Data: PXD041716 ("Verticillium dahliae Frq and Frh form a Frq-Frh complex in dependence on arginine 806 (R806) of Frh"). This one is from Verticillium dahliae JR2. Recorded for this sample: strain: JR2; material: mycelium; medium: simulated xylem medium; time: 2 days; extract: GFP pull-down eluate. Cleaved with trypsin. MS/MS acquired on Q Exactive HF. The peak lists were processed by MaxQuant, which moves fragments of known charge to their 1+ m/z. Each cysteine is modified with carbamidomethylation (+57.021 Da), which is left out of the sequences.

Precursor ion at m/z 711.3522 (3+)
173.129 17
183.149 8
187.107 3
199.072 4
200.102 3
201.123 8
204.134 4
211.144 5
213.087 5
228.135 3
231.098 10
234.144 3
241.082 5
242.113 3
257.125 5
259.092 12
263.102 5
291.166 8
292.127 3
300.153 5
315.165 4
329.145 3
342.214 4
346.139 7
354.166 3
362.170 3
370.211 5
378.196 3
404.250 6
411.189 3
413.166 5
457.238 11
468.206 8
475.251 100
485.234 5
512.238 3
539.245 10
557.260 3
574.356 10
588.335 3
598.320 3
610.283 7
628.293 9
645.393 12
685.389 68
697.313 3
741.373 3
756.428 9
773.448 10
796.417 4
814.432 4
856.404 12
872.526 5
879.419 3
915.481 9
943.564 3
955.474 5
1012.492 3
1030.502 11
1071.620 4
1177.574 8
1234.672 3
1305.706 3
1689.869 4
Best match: EEIGGAALDVFDTEPLPGSSK 99%
Modified residues: none
Theoretical neutral mass: 2131.0321 Da
Error: +1.3 ppm
Intensity explained: 69%
Bonds covered: 14 of 20
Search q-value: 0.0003
Protein match: D-isomer specific 2-hydroxyacid dehydrogenase NAD-binding domain-containing protein (BJF96_g5813, A0A2J8D4G8)
Residues: 252-272
Precursor neutral mass: 2131.035 Da
Order not fixed by the main ion series: I3-A6, G18-S19, S20-K21
Interpreted peaks: 475.251 y5+; 685.389 y7+; 856.404 b9+; 259.092 b2+; 1030.502 y10+; 457.238 y5-H2O+; 231.098 a2+; 539.245 b6-H2O+; 628.293 b7+; 915.481 y9+; 468.206 b5-H2O+; 183.149 internal PL-CO; 1177.574 y11+; 610.283 b7-H2O+; 955.474 b10+; 300.153 internal EIG; 241.082 b2-H2O+; 211.144 internal PL; 263.102 internal FD; 257.125 internal GGAA; 814.432 y8+; 796.417 y8-H2O+; 234.144 y2+; 228.135 internal IGG; 588.335 y6+; 378.196 y4+; 242.113 internal PGS; 557.260 b6+; 329.145 internal PGSS; 362.170 internal DVF; 1012.492 y10-H2O+; 354.166 b3-H2O+; 741.373 b8+; 200.102 internal GAA; 411.189 b4-H2O+